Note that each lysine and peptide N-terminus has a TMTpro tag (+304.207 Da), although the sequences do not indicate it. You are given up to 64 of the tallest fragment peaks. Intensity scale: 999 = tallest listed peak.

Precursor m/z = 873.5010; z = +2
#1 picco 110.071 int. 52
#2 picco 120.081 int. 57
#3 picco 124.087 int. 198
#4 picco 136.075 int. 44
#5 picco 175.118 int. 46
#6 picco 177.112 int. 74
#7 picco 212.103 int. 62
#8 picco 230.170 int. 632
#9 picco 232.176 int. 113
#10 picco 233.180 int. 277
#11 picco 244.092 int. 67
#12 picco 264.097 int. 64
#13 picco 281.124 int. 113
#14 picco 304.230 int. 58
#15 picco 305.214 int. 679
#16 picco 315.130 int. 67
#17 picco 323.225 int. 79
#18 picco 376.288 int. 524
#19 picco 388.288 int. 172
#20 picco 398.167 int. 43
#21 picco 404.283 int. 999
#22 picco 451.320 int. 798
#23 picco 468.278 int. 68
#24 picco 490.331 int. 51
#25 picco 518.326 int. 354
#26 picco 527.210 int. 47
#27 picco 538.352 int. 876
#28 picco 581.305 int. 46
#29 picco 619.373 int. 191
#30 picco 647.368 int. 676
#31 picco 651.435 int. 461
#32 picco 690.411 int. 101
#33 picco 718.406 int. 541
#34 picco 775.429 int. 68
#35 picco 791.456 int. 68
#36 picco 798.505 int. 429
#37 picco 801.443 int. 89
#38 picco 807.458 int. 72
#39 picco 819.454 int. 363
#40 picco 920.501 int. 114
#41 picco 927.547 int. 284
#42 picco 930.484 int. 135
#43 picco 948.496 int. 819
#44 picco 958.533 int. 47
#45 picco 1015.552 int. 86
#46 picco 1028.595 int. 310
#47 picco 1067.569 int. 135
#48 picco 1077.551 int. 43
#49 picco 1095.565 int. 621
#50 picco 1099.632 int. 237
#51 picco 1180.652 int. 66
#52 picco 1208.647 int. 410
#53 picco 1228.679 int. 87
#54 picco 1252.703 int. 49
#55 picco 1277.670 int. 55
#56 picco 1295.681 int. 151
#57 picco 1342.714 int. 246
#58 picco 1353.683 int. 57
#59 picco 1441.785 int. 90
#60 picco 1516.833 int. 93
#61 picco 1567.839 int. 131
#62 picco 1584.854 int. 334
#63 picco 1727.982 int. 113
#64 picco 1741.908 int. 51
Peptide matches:
- VNEATEFLSK: 0.99
Formula: C66[13C]14H130N14[15N]4O24; Monoisotopic mass: 1744.9856 Da; Precursor error: +1.0 ppm; Matched intensity: 77%; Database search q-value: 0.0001; Protein: Protein mono-ADP-ribosyltransferase PARP4 (Parp4, E9PYK3); Taxon: Mus musculus; Residues the ladder does not order: none
Ions assigned:
#1 picco 110.071 int. 52 [unassigned]
#2 picco 120.081 int. 57 [imm(F)]
#3 picco 124.087 int. 198 [unassigned]
#4 picco 136.075 int. 44 [unassigned]
#5 picco 175.118 int. 46 [unassigned]
#6 picco 177.112 int. 74 [unassigned]
#7 picco 212.103 int. 62 [unassigned]
#8 picco 230.170 int. 632 [unassigned]
#9 picco 232.176 int. 113 [unassigned]
#10 picco 233.180 int. 277 [unassigned]
#11 picco 244.092 int. 67 [int(NE)]
#12 picco 264.097 int. 64 [unassigned]
#13 picco 281.124 int. 113 [unassigned]
#14 picco 304.230 int. 58 [unassigned]
#15 picco 305.214 int. 679 [intact tag]
#16 picco 315.130 int. 67 [int(NEA)]
#17 picco 323.225 int. 79 [unassigned]
#18 picco 376.288 int. 524 [a1]
#19 picco 388.288 int. 172 [unassigned]
#20 picco 398.167 int. 43 [unassigned]
#21 picco 404.283 int. 999 [b1]
#22 picco 451.320 int. 798 [y1]
#23 picco 468.278 int. 68 [unassigned]
#24 picco 490.331 int. 51 [a2]
#25 picco 518.326 int. 354 [b2]
#26 picco 527.210 int. 47 [unassigned]
#27 picco 538.352 int. 876 [y2]
#28 picco 581.305 int. 46 [unassigned]
#29 picco 619.373 int. 191 [a3]
#30 picco 647.368 int. 676 [b3]
#31 picco 651.435 int. 461 [y3]
#32 picco 690.411 int. 101 [a4]
#33 picco 718.406 int. 541 [b4]
#34 picco 775.429 int. 68 [unassigned]
#35 picco 791.456 int. 68 [a5]
#36 picco 798.505 int. 429 [y4]
#37 picco 801.443 int. 89 [b5-H2O]
#38 picco 807.458 int. 72 [unassigned]
#39 picco 819.454 int. 363 [b5]
#40 picco 920.501 int. 114 [a6]
#41 picco 927.547 int. 284 [y5]
#42 picco 930.484 int. 135 [b6-H2O]
#43 picco 948.496 int. 819 [b6]
#44 picco 958.533 int. 47 [unassigned]
#45 picco 1015.552 int. 86 [unassigned]
#46 picco 1028.595 int. 310 [y6]
#47 picco 1067.569 int. 135 [a7]
#48 picco 1077.551 int. 43 [b7-H2O]
#49 picco 1095.565 int. 621 [b7]
#50 picco 1099.632 int. 237 [y7]
#51 picco 1180.652 int. 66 [a8]
#52 picco 1208.647 int. 410 [b8]
#53 picco 1228.679 int. 87 [y8]
#54 picco 1252.703 int. 49 [unassigned]
#55 picco 1277.670 int. 55 [b9-H2O]
#56 picco 1295.681 int. 151 [b9]
#57 picco 1342.714 int. 246 [y9]
#58 picco 1353.683 int. 57 [unassigned]
#59 picco 1441.785 int. 90 [unassigned]
#60 picco 1516.833 int. 93 [unassigned]
#61 picco 1567.839 int. 131 [unassigned]
#62 picco 1584.854 int. 334 [unassigned]
#63 picco 1727.982 int. 113 [unassigned]
#64 picco 1741.908 int. 51 [unassigned]

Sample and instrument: The sample was taken from Mus musculus. Experimental condition: strain: C57BL/6J; genotype: wild type; mixed in run: ages 6, 15, 24 and 30 months. enzyme=trypsin. The mass spectrometer was Orbitrap Fusion Lumos.